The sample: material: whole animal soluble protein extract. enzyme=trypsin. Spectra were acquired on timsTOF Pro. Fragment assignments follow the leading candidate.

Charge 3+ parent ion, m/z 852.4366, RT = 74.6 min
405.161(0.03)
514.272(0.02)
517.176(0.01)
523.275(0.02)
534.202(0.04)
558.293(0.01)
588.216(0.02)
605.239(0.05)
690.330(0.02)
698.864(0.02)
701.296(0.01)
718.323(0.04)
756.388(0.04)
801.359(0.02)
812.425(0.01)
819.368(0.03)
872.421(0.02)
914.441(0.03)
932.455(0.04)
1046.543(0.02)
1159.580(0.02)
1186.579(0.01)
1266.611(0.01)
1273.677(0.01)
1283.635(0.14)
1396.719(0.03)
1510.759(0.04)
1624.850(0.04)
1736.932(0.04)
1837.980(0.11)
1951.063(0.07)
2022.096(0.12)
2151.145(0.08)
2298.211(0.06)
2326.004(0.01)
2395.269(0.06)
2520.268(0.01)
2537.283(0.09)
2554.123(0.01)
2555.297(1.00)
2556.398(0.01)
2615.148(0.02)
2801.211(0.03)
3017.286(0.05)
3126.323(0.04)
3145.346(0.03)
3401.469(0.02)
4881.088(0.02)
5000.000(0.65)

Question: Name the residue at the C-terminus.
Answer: R, that is, arginine.

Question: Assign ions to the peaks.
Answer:
  405.16 b3
  514.27 y4
  534.20 b4
  558.29 PFEAI internal
  605.24 b5
  690.33 a6
  698.86 y12++
  718.32 b6
  801.36 b7-H2O
  812.43 y14++
  819.37 b7
  872.42 y7
  914.44 b8-H2O
  932.46 b8
  1159.58 b10
  1186.58 y10
  1266.61 y11-NH3
  1283.64 y11
  1396.72 y12
  1510.76 y13
  1736.93 y15
  1837.98 y16
  1951.06 y17
  2022.10 y18
  2151.15 y19
  2298.21 y20
  2395.27 y21
  2555.30 precursor

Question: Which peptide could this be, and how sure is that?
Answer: C(+57.02)PFEAITIINLPSNLDKDTTHR [high, 99%]

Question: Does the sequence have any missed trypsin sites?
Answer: Missed cleavages: 1; C-terminal to K17.

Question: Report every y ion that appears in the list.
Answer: y4, y7, y10, y11, y12, y13, y14, y15, y16, y17, y18, y19, y20 and y21.